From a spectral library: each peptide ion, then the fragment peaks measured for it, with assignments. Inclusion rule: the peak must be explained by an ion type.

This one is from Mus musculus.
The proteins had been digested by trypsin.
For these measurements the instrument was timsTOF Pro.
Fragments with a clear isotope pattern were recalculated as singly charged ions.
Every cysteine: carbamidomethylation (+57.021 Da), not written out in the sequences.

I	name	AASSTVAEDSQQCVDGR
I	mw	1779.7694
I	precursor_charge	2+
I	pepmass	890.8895
Mass;INTENSITY;assignment
1193.479;1000;y10
1264.515;934;y11
949.409;576;y8
499.247;530;b6-H2O
606.263;417;y5
1064.444;387;y9
400.174;209;b5-H2O
418.187;201;b5
517.260;133;b6
734.317;120;y6
862.385;116;y7
570.275;108;b7-H2O
932.392;103;y8-NH3
1363.595;100;y12
814.347;94;b9-H2O
$$$$
Certainty: very strong, 99%